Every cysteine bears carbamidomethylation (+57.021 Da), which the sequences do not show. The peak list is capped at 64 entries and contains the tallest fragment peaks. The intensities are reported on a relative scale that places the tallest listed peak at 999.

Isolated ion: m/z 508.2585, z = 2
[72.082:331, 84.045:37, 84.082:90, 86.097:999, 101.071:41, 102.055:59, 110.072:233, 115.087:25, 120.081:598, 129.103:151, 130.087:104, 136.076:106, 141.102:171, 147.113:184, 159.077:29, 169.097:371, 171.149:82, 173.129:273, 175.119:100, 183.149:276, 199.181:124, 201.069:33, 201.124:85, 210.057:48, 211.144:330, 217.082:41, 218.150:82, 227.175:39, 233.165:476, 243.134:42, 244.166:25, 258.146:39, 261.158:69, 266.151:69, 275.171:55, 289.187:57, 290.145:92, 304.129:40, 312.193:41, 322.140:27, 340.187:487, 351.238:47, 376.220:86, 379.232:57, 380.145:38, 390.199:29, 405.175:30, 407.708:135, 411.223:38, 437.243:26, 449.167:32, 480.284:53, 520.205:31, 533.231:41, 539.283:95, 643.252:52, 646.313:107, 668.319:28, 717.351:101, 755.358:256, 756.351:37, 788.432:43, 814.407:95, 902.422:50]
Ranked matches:
#1 LFSEYSAAK (99%)
Molecular formula: C47H70N10O15
Monoisotopic mass: 1014.5022 Da
Bonds covered: 8 of 8
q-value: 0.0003
Protein match: Kinesin heavy chain (unc-116, P34540)
Species: Caenorhabditis elegans
Fragment assignments: {"imm. E-H2O": 84.05, "imm. K-NH3": 84.08, "imm. L/I": 86.10, "imm. E": 102.06, "imm. F": 120.08, "y1-H2O": 129.10, "y1-NH3": 130.09, "imm. Y": 136.08, "y1": 147.11, "int(SA)": 159.08, "y2-NH3": 201.12, "int(SE)": 217.08, "y2": 218.15, "a2": 233.17, "b2": 261.16, "y3": 289.19, "int(YSA-H2O)": 304.13, "int(YSA)": 322.14, "y4": 376.22, "int(SEY)": 380.15, "y5": 539.28, "y6": 668.32, "y7": 755.36, "y8": 902.42}

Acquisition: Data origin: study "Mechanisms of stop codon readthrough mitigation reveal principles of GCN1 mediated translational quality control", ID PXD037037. The study's record names Caenorhabditis elegans and Homo sapiens. Proteolytic enzyme: trypsin. The peptide ions were fragmented by HCD; the mass spectrometer was Q Exactive HF.